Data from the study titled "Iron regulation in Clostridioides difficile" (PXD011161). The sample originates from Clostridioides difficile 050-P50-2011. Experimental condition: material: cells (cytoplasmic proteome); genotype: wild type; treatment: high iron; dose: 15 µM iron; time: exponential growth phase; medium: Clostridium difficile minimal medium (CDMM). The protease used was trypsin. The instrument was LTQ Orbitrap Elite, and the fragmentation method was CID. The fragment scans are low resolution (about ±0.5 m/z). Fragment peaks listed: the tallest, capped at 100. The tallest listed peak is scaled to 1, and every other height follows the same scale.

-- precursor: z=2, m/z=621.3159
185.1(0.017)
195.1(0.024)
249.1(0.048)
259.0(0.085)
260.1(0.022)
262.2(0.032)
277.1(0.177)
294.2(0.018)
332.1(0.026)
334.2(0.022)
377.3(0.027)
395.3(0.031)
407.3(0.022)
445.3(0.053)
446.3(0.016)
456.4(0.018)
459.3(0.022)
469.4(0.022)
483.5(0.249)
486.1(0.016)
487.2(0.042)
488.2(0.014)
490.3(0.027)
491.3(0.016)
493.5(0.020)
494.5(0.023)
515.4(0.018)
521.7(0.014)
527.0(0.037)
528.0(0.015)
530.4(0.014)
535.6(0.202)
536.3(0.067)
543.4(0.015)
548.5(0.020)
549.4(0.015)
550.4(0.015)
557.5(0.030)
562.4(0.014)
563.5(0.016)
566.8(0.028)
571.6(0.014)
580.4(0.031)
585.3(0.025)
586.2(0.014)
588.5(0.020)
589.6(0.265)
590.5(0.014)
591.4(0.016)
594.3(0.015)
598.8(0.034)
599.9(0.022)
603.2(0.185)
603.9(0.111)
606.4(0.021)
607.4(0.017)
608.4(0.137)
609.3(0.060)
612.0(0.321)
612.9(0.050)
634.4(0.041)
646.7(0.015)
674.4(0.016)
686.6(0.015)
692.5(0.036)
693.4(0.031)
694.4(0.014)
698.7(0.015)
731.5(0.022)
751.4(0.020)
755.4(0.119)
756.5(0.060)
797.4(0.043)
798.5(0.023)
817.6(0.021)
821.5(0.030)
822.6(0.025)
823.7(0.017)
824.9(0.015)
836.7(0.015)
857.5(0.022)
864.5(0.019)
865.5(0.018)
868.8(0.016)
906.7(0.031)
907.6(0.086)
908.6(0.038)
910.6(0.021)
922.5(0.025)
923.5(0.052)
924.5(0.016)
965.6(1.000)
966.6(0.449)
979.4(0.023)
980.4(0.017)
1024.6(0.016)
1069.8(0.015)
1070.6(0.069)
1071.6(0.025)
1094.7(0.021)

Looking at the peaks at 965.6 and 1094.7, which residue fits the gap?
The gap equals 129.1 and corresponds to glutamate (E), which has a residue mass of 129.0.

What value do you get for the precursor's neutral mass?
It comes to 1240.617 Da, via (m/z − 1.00728) × 2.

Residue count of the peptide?
A total of 10 residues.

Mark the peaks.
{"332.1": "y3 +NAK", "445.3": "y4 +L", "608.4": "y5 +Y", "755.4": "y6 +F", "965.6": "y8 +PL", "483.5": "y8²⁺", "1094.7": "y9 +E", "277.1": "b2 +M[+15.9949]E", "487.2": "b4 +PL", "634.4": "b5 +F", "797.4": "b6 +Y", "910.6": "b7 +L", "259.0": "b2-H2O", "249.1": "a2", "459.3": "a4", "606.4": "a5", "612.0": "prec-H2O²⁺", "446.3": "y4+i", "488.2": "b4+i", "609.3": "y5+i", "756.5": "y6+i", "798.5": "b6+i", "966.6": "y8+i"}

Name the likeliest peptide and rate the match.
{"M[+15.9949]EPLFYLNAK": "very high"}

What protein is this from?
peptidylprolyl isomerase (KRQ00_000415, A0A9P4D7X8), residues 108 to 117 (shared; other genes: 4).

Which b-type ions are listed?
b2, b4, b5, b6 and b7.

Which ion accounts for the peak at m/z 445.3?
m/z 445.3 is identified as y4, representing the last 4 residues (LNAK), charge 1+.

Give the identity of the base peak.
The ion at m/z 965.6 is y8, corresponding to the last 8 residues (PLFYLNAK), charge 1+.